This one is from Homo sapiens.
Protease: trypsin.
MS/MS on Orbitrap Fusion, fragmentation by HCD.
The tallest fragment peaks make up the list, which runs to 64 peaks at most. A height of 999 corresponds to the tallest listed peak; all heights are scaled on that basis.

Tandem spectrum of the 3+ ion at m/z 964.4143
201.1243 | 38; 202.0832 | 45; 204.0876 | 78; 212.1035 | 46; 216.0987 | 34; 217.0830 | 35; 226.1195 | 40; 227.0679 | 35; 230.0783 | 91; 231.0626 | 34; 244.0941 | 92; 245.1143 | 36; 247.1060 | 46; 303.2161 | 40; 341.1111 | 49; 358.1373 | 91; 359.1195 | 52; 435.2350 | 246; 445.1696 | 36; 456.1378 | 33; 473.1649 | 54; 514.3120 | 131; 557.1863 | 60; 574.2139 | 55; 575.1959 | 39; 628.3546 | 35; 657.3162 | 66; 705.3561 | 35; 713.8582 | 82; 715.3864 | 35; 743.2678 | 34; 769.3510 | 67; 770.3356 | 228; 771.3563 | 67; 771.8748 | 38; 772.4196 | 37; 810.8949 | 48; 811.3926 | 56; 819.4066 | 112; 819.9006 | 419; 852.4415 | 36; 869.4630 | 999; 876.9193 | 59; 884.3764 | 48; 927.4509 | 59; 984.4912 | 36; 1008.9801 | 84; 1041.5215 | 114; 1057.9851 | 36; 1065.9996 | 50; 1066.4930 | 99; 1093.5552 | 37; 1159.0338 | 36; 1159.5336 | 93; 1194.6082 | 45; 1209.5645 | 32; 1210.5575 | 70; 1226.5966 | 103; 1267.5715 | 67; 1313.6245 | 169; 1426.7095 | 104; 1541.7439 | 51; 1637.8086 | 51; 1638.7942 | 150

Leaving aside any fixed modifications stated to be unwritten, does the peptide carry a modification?
Yes. On the peptide: deamidation on N12.

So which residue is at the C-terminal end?
Arginine (R).

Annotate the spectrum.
[(303.2161, "y2 +KR"), (514.3120, "y4 +PN"), (628.3546, "y5 +N"), (715.3864, "y6 +S"), (869.4630, "y8 +PG"), (435.2350, "y8(2+)"), (984.4912, "y9 +D"), (1041.5215, "y10 +G"), (1226.5966, "y12 +GQ"), (1313.6245, "y13 +S"), (657.3162, "y13(2+)"), (1426.7095, "y14 +L"), (713.8582, "y14(2+)"), (1541.7439, "y15 +N(deam)"), (1638.7942, "y16 +P"), (819.9006, "y16(2+)"), (876.9193, "y17(2+) +N"), (927.4509, "y18(2+) +T"), (1008.9801, "y19(2+) +Y"), (1066.4930, "y20(2+) +D"), (1159.5336, "y21(2+) +W"), (1267.5715, "y23(2+) +DT"), (230.0783, "b2 +ND"), (358.1373, "b3 +Q"), (473.1649, "b4 +D"), (574.2139, "b5 +T"), (852.4415, "y8-NH3"), (1209.5645, "y12-NH3"), (810.8949, "y16-H2O(2+)"), (811.3926, "y16-NH3(2+)"), (1057.9851, "y20-NH3(2+)"), (341.1111, "b3-NH3"), (456.1378, "b4-NH3"), (557.1863, "b5-NH3"), (743.2678, "b6-NH3"), (202.0832, "a2"), (445.1696, "a4"), (201.1243, "int(LS)"), (212.1035, "int(NP)"), (216.0987, "int(TN)"), (217.0830, "int(DT)"), (244.0941, "int(DQ)"), (359.1195, "int(DQD)")]

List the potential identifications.
NDQDTWDYTNPN(deam)LSGQGDPGSNPNKR (prob. 95%)

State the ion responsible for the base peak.
Ion y8 is the peak at m/z 869.4630: the last 8 residues (PGSNPNKR), charge 1+.

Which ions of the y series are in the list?
y2, y4, y5, y6, y8, y9, y10, y12, y13, y14, y15, y16, y17, y18, y19, y20, y21 and y23.

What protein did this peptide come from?
Heterogeneous nuclear ribonucleoprotein L (HNRNPL, P14866), residues 278 to 303.

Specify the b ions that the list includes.
b2, b3, b4 and b5.